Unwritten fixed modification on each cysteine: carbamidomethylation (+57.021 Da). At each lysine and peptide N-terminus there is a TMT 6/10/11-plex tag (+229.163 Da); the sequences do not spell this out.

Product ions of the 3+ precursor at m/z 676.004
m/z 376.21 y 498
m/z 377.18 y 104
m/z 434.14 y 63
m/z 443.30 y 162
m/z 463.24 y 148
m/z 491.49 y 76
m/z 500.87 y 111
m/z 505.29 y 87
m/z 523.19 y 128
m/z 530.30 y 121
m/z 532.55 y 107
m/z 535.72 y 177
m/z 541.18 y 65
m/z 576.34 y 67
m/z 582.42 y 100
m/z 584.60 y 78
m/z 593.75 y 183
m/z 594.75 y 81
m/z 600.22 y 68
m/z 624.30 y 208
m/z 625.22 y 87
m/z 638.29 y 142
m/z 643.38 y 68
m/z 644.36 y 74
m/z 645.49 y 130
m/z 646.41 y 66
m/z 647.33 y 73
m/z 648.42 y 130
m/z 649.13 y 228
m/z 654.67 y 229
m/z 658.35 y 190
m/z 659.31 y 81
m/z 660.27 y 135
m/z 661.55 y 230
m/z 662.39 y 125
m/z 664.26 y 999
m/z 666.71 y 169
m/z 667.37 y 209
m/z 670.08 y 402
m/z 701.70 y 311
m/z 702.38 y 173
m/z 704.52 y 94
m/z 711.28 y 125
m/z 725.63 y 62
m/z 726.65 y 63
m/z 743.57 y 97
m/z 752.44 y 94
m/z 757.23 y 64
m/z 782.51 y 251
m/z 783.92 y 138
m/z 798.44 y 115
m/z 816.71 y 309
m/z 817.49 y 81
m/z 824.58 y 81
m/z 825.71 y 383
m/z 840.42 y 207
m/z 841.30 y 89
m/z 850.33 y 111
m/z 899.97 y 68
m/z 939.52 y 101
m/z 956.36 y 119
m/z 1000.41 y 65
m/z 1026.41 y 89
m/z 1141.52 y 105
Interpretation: APLAEEWDNM(ox)TM(ox)K
Confidence: 99%
Formula: C82[13C]8H142N18[15N]2O28S2 | Calculated mass: 2024.9953 Da | Explained intensity: 40% | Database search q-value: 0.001 | Protein: Amine oxidase [flavin-containing] B (MAOB, P27338) | Location: 137-149 | Order not shown by the fragments: A1-A4, N9-M10
Assignments: 376.21 y1, 377.18 y1 M+1, 443.30 y5 2+, 500.87 y6 2+, 523.19 y2, 582.42 b4, 593.75 y7 2+, 624.30 y3, 625.22 y3 M+1, 658.35 y8 2+, 670.08 precursor-H2O 3+, 701.70 b10 2+, 711.28 b5, 752.44 b11 2+, 816.71 b12-H2O 2+, 825.71 b12 2+, 840.42 b6, 841.30 b6 M+1, 1000.41 y6, 1026.41 b7, 1141.52 b8

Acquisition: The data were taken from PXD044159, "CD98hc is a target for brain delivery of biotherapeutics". The sample was obtained from Homo sapiens. For digestion, trypsin was used. The spectra come from Orbitrap Fusion, and fragmentation was by CID. Fragment m/z values are accurate only to about 0.5.